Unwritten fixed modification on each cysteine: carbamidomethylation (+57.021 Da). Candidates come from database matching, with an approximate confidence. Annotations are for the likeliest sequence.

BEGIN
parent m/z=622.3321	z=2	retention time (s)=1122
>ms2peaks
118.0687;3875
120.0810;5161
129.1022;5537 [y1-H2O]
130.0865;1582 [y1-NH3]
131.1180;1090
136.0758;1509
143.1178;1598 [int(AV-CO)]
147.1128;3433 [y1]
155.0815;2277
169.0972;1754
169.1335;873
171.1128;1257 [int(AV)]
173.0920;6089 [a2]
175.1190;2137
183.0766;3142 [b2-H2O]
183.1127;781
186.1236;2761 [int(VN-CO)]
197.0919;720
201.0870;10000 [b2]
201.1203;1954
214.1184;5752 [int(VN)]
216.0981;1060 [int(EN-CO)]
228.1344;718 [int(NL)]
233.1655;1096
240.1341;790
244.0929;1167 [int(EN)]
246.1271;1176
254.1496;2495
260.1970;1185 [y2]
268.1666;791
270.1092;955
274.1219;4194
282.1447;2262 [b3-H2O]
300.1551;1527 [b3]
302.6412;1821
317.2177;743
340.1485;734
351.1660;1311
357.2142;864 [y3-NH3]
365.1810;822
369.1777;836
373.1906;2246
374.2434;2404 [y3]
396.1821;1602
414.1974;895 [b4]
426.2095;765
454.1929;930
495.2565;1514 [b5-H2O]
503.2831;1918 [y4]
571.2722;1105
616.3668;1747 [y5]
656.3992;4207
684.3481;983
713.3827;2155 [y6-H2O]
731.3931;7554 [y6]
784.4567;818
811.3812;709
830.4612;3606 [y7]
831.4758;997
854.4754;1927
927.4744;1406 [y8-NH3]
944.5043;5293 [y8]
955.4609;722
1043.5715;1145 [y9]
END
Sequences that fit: {"EAVNVS(fo)LENLK": 0.90}
Modifications: formylation on S6 | Molecular formula: C53H90N14O20 | Error: +3.3 ppm | Cleavages seen: 9 of 10 | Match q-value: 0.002 | Protein match: Carbonic anhydrase (LOC100834303, A0A0Q3GCH7) | Precursor neutral mass: 1242.650 Da | Stretches of unproven order: E1-A2

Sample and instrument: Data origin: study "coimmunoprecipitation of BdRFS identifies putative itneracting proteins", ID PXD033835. Species: Brachypodium distachyon. The sample: material: leaf; health: healthy; extract: co-immunoprecipitation eluate, in-gel trypsin digest. Digestion enzyme: trypsin. Fragmentation: HCD; instrument: Q Exactive HF.